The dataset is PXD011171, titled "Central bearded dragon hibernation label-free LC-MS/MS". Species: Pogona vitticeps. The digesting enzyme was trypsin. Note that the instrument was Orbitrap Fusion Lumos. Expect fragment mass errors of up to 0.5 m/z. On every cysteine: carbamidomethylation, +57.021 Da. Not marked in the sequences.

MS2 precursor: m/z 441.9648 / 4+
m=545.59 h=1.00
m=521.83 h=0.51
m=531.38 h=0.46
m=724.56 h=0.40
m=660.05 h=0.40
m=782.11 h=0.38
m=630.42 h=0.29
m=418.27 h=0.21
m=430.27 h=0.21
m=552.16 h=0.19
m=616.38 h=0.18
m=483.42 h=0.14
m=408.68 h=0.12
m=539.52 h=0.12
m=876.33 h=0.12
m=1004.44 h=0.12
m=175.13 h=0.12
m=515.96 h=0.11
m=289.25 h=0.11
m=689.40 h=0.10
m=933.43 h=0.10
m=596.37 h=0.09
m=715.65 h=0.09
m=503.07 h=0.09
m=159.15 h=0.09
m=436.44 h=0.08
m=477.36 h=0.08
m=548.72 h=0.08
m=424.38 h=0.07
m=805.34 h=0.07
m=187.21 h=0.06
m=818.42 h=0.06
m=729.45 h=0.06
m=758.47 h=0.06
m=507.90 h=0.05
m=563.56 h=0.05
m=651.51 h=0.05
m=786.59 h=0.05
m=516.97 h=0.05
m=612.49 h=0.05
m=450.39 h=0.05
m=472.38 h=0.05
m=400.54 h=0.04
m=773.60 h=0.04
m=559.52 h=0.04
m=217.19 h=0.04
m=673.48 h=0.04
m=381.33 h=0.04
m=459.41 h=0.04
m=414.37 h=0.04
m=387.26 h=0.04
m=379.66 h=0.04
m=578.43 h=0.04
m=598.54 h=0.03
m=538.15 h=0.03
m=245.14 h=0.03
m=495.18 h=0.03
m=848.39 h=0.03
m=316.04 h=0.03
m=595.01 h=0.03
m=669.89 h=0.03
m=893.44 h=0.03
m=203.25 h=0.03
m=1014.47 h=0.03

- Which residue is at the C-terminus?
  R, arginine.

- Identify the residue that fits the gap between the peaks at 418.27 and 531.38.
  The gap amounts to 113.11; the matching residue is leucine or isoleucine (L/I) at residue mass 113.08.

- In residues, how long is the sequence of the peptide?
  15 residues.

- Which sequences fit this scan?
  MADESERGMKVIENR (99%)

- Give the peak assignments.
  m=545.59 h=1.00 [y14(3+)]
m=521.83 h=0.51 [y13(3+)]
m=531.38 h=0.46 [y4]
m=724.56 h=0.40 [y12(2+)]
m=660.05 h=0.40 [y11(2+)]
m=782.11 h=0.38 [y13(2+)]
m=630.42 h=0.29 [y5]
m=418.27 h=0.21 [y3]
m=430.27 h=0.21 [n/a]
m=552.16 h=0.19 [y9(2+)]
m=616.38 h=0.18 [y10(2+)]
m=483.42 h=0.14 [y12(3+)]
m=408.68 h=0.12 [n/a]
m=539.52 h=0.12 [n/a]
m=876.33 h=0.12 [b8]
m=1004.44 h=0.12 [n/a]
m=175.13 h=0.12 [y1]
m=515.96 h=0.11 [n/a]
m=289.25 h=0.11 [y2]
m=689.40 h=0.10 [n/a]
m=933.43 h=0.10 [n/a]
m=596.37 h=0.09 [n/a]
m=715.65 h=0.09 [y12-18(2+)]
m=503.07 h=0.09 [n/a]
m=159.15 h=0.09 [n/a]
m=436.44 h=0.08 [y7-18(2+)]
m=477.36 h=0.08 [n/a]
m=548.72 h=0.08 [n/a]
m=424.38 h=0.07 [n/a]
m=805.34 h=0.07 [n/a]
m=187.21 h=0.06 [n/a]
m=818.42 h=0.06 [n/a]
m=729.45 h=0.06 [n/a]
m=758.47 h=0.06 [y6]
m=507.90 h=0.05 [n/a]
m=563.56 h=0.05 [n/a]
m=651.51 h=0.05 [n/a]
m=786.59 h=0.05 [n/a]
m=516.97 h=0.05 [n/a]
m=612.49 h=0.05 [y5-18]
m=450.39 h=0.05 [n/a]
m=472.38 h=0.05 [n/a]
m=400.54 h=0.04 [n/a]
m=773.60 h=0.04 [n/a]
m=559.52 h=0.04 [n/a]
m=217.19 h=0.04 [n/a]
m=673.48 h=0.04 [n/a]
m=381.33 h=0.04 [n/a]
m=459.41 h=0.04 [n/a]
m=414.37 h=0.04 [n/a]
m=387.26 h=0.04 [n/a]
m=379.66 h=0.04 [n/a]
m=578.43 h=0.04 [n/a]
m=598.54 h=0.03 [n/a]
m=538.15 h=0.03 [n/a]
m=245.14 h=0.03 [n/a]
m=495.18 h=0.03 [n/a]
m=848.39 h=0.03 [n/a]
m=316.04 h=0.03 [n/a]
m=595.01 h=0.03 [n/a]
m=669.89 h=0.03 [n/a]
m=893.44 h=0.03 [n/a]
m=203.25 h=0.03 [b2]
m=1014.47 h=0.03 [n/a]

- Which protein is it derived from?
  Tropomyosin beta chain isoform X1 (TPM2, A0ABM5FUY5), residues 119 to 133.

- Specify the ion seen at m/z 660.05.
  m/z 660.05 is y11(2+): the last 11 residues (SERGMKVIENR), charge 2+.

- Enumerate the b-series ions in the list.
  b2 and b8.

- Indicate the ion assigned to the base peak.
  m/z 545.59, ion y14(3+), the last 14 residues (ADESERGMKVIENR), charge 3+.